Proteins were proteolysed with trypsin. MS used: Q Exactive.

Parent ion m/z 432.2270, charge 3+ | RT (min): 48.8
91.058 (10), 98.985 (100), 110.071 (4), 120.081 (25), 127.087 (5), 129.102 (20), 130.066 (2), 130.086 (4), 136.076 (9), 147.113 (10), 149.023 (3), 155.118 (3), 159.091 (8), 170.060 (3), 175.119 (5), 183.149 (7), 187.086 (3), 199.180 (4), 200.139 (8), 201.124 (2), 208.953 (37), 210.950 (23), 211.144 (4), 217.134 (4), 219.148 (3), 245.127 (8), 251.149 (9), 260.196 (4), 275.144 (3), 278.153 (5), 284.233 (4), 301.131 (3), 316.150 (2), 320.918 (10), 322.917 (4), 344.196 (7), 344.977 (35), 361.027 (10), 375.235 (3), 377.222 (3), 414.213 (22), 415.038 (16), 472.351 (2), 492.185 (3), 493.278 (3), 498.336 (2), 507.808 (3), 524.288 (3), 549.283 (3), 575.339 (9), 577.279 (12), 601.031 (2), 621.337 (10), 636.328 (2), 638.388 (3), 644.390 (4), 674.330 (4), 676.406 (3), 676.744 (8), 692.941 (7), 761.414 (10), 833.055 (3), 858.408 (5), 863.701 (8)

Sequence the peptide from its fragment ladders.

At charge 3+, a precursor m/z of 432.2270 gives a neutral mass of 1293.659 Da.

Beginning at water plus a proton (19.018), read the y ions from the C-terminus:
y1 147.113: +128.095 = K
y2 278.153: +131.040 = M
y3 377.222: +99.069 = V
y4 524.288: +147.066 = F
y5 621.337: +97.049 = P
Last y ion to whole peptide (MH+): 673.33 = a stretch that the mass alone does not identify

Reading from the N-terminal end, the b series starts at a proton (1.007):
b2 251.149: +250.142 = a gap consistent with H + L/I
b3 414.213: +163.064 = Y
b4 577.279: +163.066 = Y
b5 674.330: +97.051 = P

So far the sequence reads {250.142}YYPPFVMK, with masses in place of the unread parts.

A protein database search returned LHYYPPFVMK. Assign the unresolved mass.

LH weighs 250.143, for the gap of 250.142.
Its calculated mass is 1293.658 Da, and the precursor gives 1293.659.

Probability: 99%
Ion assignments: 110.071 imm. H; 120.081 imm. F; 129.102 y1-H2O; 130.086 y1-NH3; 136.076 imm. Y; 147.113 y1; 251.149 b2; 278.153 y2; 344.196 internal PFV; 377.222 y3; 414.213 b3; 524.288 y4; 549.283 a4; 577.279 b4; 621.337 y5; 674.330 b5